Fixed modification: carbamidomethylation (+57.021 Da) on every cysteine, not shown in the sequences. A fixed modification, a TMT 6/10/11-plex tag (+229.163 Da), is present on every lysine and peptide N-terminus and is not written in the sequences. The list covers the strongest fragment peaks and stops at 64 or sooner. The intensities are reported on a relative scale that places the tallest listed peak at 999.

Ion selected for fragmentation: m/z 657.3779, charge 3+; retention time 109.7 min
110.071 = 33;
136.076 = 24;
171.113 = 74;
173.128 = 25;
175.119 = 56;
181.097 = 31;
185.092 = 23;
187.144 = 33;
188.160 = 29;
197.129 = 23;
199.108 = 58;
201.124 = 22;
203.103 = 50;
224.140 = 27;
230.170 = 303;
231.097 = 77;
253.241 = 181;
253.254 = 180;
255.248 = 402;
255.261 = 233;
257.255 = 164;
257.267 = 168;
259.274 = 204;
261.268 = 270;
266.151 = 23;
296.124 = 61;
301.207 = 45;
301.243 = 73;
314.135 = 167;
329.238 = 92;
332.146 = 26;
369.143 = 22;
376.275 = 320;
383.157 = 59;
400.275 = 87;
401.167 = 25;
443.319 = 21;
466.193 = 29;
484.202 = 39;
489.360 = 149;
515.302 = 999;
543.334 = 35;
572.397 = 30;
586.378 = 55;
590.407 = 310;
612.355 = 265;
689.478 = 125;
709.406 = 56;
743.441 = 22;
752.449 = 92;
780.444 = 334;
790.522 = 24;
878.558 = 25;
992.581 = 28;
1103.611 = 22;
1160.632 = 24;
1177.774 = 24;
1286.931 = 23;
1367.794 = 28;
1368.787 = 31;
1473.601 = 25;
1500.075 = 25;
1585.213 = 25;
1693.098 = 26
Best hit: VADPPAPTDSTVTLK (confidence 0.99)
Modified residues: only the fixed ones; Molecular formula: C82[13C]8H150N18[15N]2O28; Mass error: -1.0 ppm; Explained intensity: 57%; Backbone bonds with an ion: 12 of 14; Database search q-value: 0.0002; Protein's organism: Mytilus galloprovincialis
Peak identities: 515.302: b3, 780.444: b6, 376.275: y1, 590.407: y3, 230.170: tag ion, 612.355: b4, 314.135: internal PTD, 489.360: y2, 689.478: y4, 329.238: b1, 752.449: a6, 400.275: b2, 171.113: internal PT-CO, 301.243: a1, 296.124: internal PTD-H2O, 199.108: internal PT, 709.406: b5, 181.097: internal PT-H2O, 572.397: y3-H2O, 992.581: y7, 173.128: internal TV-CO, 401.167: internal PTDS, 790.522: y5, 266.151: internal PPA, 201.124: internal TV

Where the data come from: Sample from Mytilus galloprovincialis. The proteins were cleaved with trypsin. Instrument | LTQ Orbitrap Elite.